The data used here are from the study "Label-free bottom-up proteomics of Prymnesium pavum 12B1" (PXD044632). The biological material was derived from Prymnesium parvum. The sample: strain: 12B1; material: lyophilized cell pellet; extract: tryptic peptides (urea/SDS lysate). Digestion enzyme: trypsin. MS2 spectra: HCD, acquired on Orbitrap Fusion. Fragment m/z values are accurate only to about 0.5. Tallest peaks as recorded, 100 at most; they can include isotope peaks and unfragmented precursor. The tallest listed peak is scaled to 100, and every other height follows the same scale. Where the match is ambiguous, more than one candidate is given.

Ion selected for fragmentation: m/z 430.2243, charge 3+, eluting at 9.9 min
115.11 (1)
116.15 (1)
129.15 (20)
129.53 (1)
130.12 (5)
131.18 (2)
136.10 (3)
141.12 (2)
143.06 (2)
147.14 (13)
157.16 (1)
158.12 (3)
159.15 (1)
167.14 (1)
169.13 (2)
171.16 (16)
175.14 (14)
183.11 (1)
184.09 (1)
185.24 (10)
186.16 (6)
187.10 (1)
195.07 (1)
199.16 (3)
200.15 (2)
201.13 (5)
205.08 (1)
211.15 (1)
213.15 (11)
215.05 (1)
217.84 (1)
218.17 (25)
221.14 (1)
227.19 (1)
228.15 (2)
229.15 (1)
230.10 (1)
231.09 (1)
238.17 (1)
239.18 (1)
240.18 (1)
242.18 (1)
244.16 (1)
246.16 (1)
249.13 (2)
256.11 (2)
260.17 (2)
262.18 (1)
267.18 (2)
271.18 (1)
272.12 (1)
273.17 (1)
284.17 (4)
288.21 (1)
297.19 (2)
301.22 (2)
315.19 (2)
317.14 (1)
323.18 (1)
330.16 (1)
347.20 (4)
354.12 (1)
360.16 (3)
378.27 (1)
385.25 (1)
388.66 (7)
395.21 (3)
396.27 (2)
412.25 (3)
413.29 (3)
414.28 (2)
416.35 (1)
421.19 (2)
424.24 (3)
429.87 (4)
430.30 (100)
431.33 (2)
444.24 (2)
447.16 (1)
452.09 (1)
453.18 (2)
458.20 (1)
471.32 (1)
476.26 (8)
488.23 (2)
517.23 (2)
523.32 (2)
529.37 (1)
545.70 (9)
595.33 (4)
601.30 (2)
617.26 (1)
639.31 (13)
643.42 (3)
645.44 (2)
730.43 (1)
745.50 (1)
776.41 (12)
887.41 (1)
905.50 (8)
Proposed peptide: VVGKEHYETAR, probability 99%
Modifications: none | Precursor mass error: -4.7 ppm | Share of listed intensity explained: 29% | Cleavages seen: 10 of 10 | From protein: ATP synthase subunit beta (AB1Y20_021215, A0AB34JI36)
Annotated peaks:
  175.14 y1
  246.16 y2
  347.20 y3
  476.26 y4
  639.31 y5
  776.41 y6
  388.66 y6 2+
  905.50 y7
  453.18 y7 2+
  517.23 y8 2+
  545.70 y9 2+
  595.33 y10 2+
  199.16 b2
  256.11 b3
  315.19 b8 3+
  157.16 y1-H2O
  158.12 y1-NH3
  330.16 y3-NH3
  458.20 y4-H2O
  444.24 y7-H2O 2+
  238.17 b3-H2O
  171.16 a2
  424.24 parent-H2O 3+
  136.10 Imm-Y